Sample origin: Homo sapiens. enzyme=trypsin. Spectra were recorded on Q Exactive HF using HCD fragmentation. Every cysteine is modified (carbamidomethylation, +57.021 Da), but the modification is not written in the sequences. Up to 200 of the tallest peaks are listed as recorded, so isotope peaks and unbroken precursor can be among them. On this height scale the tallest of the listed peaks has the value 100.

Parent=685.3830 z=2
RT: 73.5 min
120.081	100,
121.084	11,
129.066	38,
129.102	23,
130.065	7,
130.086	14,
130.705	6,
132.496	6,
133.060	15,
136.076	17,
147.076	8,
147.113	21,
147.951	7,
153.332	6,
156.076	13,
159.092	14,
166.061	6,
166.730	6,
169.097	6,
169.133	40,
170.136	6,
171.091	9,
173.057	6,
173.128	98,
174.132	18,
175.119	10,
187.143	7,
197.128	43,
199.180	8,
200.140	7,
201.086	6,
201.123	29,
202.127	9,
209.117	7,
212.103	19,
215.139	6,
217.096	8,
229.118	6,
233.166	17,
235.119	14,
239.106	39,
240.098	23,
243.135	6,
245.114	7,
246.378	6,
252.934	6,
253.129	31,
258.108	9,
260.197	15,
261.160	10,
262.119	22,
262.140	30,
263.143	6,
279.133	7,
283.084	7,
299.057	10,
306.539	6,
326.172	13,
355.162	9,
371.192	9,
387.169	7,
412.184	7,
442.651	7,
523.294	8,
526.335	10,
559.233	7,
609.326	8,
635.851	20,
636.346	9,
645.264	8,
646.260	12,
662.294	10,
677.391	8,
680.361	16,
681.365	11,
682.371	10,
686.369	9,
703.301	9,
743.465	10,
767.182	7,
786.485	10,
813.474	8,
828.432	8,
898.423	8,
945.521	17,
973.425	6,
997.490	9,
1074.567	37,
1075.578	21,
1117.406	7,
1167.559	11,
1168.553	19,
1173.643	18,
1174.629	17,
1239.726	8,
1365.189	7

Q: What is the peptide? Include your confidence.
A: VPVESDLQEIIK, 99%

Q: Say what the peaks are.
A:
147.113,y1
260.197,y2
743.465,y6
945.521,y8
1074.567,y9
1173.643,y10
635.851,y11^2+
197.128,b2
997.490,b9
129.102,y1-H2O
130.086,y1-NH3
169.133,a2
170.136,a2 isotope
636.346,y11^2+ isotope
1075.578,y9 isotope

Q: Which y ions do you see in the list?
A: y1, y2, y6, y8, y9, y10 and y11.

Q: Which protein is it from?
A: Serine/threonine-protein kinase 3 (STK3, Q13188), residues 58 to 69 (not unique: other genes encoding it, 1).

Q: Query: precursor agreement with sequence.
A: Expected m/z 685.3823; deviation +1.0 ppm.

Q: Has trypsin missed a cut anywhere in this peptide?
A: No site was missed.